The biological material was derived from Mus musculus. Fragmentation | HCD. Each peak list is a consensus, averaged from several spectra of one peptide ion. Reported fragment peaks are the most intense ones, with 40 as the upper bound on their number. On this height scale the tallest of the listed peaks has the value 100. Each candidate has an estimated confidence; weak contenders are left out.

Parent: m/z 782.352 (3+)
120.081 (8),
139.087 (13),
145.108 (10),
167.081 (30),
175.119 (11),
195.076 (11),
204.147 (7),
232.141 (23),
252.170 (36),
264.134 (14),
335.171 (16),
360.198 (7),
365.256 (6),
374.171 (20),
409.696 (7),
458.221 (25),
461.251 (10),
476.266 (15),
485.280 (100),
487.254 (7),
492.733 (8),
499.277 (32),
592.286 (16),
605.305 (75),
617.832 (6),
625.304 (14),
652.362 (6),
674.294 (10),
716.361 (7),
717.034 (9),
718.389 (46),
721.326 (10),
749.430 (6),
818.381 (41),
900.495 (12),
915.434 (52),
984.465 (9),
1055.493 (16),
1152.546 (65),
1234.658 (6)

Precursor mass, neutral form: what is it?
By the relation M = (m/z − 1.00728) × 3, M is 2344.034 Da.

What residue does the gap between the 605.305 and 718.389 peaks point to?
Difference 113.084, in line with leucine or isoleucine (L/I) (residue mass 113.084).

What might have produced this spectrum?
  (itraq4)-SPFEIIS(ph)PPAS(ph)PPEMTGQR: 0.99

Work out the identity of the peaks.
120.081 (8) [immonium F],
139.087 (13) [?],
145.108 (10) [cleaved tag],
167.081 (30) [?],
175.119 (11) [y1+],
195.076 (11) [?],
204.147 (7) [a1+],
232.141 (23) [b1+],
252.170 (36) [?],
264.134 (14) [?],
335.171 (16) [?],
360.198 (7) [y3+],
365.256 (6) [?],
374.171 (20) [PFE internal],
409.696 (7) [y7++],
458.221 (25) [y8++],
461.251 (10) [y4+],
476.266 (15) [b3+],
485.280 (100) [?],
487.254 (7) [PFEI internal],
492.733 (8) [y9-H3PO4++],
499.277 (32) [?],
592.286 (16) [y5+],
605.305 (75) [b4+],
617.832 (6) [?],
625.304 (14) [y12-H3PO4++],
652.362 (6) [?],
674.294 (10) [y12++],
716.361 (7) [?],
717.034 (9) [?],
718.389 (46) [b5+],
721.326 (10) [y6+],
749.430 (6) [?],
818.381 (41) [y7+],
900.495 (12) [b7-H3PO4+],
915.434 (52) [y8+],
984.465 (9) [y9-H3PO4+],
1055.493 (16) [y10-H3PO4+],
1152.546 (65) [y11-H3PO4+],
1234.658 (6) [?]

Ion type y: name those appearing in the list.
y1, y3, y4, y5, y6, y7, y8 and y12.